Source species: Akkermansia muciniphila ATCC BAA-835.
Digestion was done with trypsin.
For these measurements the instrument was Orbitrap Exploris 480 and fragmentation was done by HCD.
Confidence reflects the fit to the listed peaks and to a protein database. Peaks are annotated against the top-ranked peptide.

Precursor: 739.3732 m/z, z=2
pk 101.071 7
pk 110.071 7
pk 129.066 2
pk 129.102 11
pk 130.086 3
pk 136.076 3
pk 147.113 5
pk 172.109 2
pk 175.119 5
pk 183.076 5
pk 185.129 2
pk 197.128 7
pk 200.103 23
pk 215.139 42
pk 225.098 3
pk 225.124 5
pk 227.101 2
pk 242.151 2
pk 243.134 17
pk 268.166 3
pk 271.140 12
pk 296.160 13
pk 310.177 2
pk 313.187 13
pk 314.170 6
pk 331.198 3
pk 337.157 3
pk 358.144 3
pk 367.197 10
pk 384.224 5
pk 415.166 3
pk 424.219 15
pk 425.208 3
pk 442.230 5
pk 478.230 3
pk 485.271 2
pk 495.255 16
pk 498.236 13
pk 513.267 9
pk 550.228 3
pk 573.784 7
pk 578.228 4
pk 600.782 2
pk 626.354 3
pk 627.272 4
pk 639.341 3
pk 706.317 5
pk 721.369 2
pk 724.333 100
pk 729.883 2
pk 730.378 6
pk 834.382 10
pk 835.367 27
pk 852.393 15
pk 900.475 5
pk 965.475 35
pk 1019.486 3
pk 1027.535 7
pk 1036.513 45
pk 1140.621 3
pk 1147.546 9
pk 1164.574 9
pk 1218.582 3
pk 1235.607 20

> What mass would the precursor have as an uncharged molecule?
Computed: 1476.732 Da. Method: (m/z − 1.00728) × 2.

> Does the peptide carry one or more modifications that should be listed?
None to report.

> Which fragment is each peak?
724.333 [y6+] | 1036.513 [y9+] | 215.139 [a2+] | 965.475 [y8+] | 835.367 [y7-NH3+] | 200.103 [int AQ] | 1235.607 [y11+] | 243.134 [b2+] | 495.255 [b5-H2O+] | 852.393 [y7+] | 424.219 [b4-H2O+] | 498.236 [y4+] | 313.187 [int IAQ] | 296.160 [b3-H2O+] | 271.140 [int AQA] | 129.102 [y1-H2O+] | 834.382 [y7-H2O+] | 367.197 [y3+] | 1164.574 [y10+] | 513.267 [b5+] | 1147.546 [y10-NH3+] | 573.784 [y10-H2O++] | 101.071 [Imm-Q] | 314.170 [b3+] | 147.113 [y1+] | 384.224 [int IAQA] | 442.230 [b4+] | 225.124 [b2-H2O+] | 706.317 [y6-H2O+] | 578.228 [int PEMGY] | 136.076 [Imm-Y] | 626.354 [b6+] | 425.208 [b4-NH3+] | 415.166 [int PEMG] | 1019.486 [y9-NH3+] | 130.086 [y1-NH3+] | 358.144 [int PEM] | 1218.582 [y11-NH3+] | 485.271 [a5+] | 310.177 [y2+] | 227.101 [int PE] | 172.109 [int AQ-CO] | 242.151 [int LQ] | 185.129 [int IA]

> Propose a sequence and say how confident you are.
EIAQALQPEMGYK - firm, 99%

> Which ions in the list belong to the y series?
y1, y2, y3, y4, y6, y7, y8, y9, y10 and y11.

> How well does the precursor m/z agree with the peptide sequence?
Calc. m/z 739.3714, error +2.4 ppm.

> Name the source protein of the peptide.
UDP-glucose 6-dehydrogenase (Amuc_1435, B2UKY4), residues 105 to 117.

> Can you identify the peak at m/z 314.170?
m/z 314.170 is assigned as b3+, that is, the first 3 residues (EIA), charge 1+.